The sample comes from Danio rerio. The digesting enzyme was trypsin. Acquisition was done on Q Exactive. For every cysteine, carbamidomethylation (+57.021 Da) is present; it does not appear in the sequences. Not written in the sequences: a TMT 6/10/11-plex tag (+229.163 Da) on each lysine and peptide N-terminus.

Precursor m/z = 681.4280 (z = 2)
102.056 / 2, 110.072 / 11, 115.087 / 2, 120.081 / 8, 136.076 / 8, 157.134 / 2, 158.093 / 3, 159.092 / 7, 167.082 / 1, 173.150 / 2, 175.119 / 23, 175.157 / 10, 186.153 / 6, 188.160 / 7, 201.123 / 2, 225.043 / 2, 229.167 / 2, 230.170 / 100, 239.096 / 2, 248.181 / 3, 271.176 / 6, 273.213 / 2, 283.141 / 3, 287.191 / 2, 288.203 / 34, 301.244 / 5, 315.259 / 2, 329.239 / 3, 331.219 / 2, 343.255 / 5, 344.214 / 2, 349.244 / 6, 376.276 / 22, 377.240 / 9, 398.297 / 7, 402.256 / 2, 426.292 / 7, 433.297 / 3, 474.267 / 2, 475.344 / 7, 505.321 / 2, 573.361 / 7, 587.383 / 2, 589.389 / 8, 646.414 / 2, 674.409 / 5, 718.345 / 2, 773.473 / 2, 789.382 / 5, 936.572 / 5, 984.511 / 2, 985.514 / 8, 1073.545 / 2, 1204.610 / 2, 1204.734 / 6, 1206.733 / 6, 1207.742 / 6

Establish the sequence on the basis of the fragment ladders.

The precursor m/z of 681.4280 at charge 2+ translates to a neutral mass of 1360.841 Da.

y ions read from the C-terminal end; the starting point is water plus a proton (19.018):
y1 376.276: +357.258 = K(+229.16)
y2 475.344: +99.068 = V
y3 589.389: +114.045 = N
y ion 936.572: +347.183 = residues not identified by this step
MH+ - last y ion: 425.28 = a gap that could be P + V, after taking off the terminal +229.16

b ladder, read from the N-terminal end, beginning with a proton (1.007):
b2 426.292: +425.285 = a gap that could be P + V, after taking off the terminal +229.16
b3 573.361: +147.069 = F
b4 674.409: +101.048 = T
b5 773.473: +99.064 = V
From the last b ion to the whole peptide (MH+, less water): 570.37 = residues not identified by this step

Together the steps give {425.285}FTVNVK, with each open stretch written as its mass.

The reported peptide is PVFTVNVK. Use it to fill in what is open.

[TMT6plex]-PV weighs 425.284, for the gap of 425.285.
Peptide mass: 1360.848 Da (calculated).

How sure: very strong, 99%
Annotated peaks: 120.081 is F immonium; 230.170 is tag ion; 376.276 is y1; 398.297 is a2; 426.292 is b2; 475.344 is y2; 573.361 is b3; 589.389 is y3; 646.414 is a4; 674.409 is b4; 773.473 is b5; 936.572 is y6